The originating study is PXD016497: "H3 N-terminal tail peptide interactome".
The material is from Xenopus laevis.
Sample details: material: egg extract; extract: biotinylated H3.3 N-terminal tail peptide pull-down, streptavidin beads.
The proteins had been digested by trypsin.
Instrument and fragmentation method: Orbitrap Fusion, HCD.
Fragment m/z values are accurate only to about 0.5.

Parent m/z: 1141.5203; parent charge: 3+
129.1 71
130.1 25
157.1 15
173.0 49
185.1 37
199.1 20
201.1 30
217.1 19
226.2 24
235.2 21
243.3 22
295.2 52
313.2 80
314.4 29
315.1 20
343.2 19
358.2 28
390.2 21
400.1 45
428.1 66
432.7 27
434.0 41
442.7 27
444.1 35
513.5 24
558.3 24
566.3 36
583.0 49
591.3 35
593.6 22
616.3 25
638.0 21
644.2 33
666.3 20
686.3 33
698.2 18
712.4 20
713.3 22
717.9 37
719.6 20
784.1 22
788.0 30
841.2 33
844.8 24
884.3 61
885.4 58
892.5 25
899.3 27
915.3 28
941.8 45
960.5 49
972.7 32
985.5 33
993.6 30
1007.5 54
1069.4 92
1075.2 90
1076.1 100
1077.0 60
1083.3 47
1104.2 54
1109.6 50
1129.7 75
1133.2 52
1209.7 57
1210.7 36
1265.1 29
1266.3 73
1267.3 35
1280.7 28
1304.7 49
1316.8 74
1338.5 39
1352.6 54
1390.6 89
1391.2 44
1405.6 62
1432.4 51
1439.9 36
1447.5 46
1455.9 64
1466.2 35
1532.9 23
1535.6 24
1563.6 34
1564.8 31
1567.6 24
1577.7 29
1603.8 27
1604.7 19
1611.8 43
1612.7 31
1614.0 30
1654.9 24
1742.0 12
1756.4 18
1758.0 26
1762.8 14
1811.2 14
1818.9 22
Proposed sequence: ISPSQMFTLETDKYSQFDESGFPTHDTEGK
Assignment confidence: 90%
Formula: C150H220N36O54S
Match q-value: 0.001
Residues the ladder does not order: S4-Q5, E10-K13, Y14-Q16, F17-D18, E19-F22, P23-T24, H25-K30
Fragment matches:
y1-H2O 129.1
a2 173.0
b2 201.1
y8 2+ 442.7
b5 513.5
a6 616.3
b6 644.2
y6 686.3
y14 2+ 784.1
y8 884.3
b8 892.5
y17 2+ 972.7
b17-H2O 2+ 993.6
y28 3+ 1075.2
y29 3+ 1104.2
y21 2+ 1209.7
y22 2+ 1266.3
y12 1304.7
y23 2+ 1316.8
y24 2+ 1390.6
y25 2+ 1455.9
y27 2+ 1563.6
y28 2+ 1611.8